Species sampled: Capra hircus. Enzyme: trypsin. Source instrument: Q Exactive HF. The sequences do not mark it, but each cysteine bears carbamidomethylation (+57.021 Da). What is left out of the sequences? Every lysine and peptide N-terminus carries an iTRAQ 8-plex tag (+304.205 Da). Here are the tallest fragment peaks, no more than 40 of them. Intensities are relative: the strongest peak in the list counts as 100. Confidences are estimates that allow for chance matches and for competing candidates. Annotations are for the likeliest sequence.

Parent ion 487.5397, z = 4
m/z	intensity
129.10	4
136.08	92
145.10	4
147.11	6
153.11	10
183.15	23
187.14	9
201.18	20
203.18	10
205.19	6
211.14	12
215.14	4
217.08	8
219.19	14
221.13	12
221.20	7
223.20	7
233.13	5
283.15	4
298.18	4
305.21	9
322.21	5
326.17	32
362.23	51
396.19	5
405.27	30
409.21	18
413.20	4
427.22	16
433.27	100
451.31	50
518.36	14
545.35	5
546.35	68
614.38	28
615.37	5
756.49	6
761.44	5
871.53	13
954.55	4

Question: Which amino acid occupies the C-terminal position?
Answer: The residue is lysine (K).

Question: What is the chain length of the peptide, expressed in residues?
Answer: 12 amino acid residues.

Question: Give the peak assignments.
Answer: 451.31 y1 +K, 614.38 y2 +Y, 761.44 y3 +F, 362.23 b1 +G, 433.27 b2 +A, 546.35 b3 +L, 756.49 b5 +PL, 954.55 b7-H2O, 405.27 a2, 518.36 a3, 183.15 internal LP-CO, 211.14 internal LP, 217.08 internal DT, 326.17 internal PLD, 427.22 internal PLDT, 136.08 immonium Y, 305.21 tag ion

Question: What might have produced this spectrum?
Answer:
1. GALPLDTITFYK | 99%

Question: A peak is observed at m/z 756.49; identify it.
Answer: Identity of m/z 756.49: b5 - the first 5 residues (GALPL), charge 1+.